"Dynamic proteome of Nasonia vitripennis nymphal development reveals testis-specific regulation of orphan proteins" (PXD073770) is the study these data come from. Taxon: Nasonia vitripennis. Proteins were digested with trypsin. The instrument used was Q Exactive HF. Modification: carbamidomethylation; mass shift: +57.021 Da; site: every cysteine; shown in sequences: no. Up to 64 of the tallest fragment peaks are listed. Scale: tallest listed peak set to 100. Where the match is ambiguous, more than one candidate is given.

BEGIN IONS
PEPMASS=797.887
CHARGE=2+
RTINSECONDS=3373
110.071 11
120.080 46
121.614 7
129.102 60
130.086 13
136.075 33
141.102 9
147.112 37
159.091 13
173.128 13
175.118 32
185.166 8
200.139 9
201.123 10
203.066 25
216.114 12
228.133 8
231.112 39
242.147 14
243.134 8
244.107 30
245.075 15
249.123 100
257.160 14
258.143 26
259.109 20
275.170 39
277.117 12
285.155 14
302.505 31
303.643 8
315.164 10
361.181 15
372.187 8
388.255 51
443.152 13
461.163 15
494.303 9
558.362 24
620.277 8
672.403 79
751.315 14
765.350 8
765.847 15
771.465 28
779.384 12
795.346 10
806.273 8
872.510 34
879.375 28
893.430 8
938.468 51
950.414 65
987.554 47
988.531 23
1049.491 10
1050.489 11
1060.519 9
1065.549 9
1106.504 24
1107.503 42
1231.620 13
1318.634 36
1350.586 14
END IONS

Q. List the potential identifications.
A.
1. EFSDEDTVNGIIQK (near certain, 99%)

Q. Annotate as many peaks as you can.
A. 147.112: y1, 275.170: y2, 388.255: y3, 558.362: y5, 672.403: y6, 771.465: y7, 872.510: y8, 987.554: y9, 1231.620: y11, 1318.634: y12, 277.117: b2, 129.102: y1-H2O, 130.086: y1-NH3, 257.160: y2-H2O, 258.143: y2-NH3, 259.109: b2-H2O, 461.163: b4-H2O, 806.273: b7-H2O, 249.123: a2, 173.128: internal-TV-CO, 201.123: internal-TV, 203.066: internal-SD, 242.147: internal-IQ, 245.075: internal-DE, 285.155: internal-NGI, 315.164: internal-TVN, 372.187: internal-TVNG, 120.080: imm. F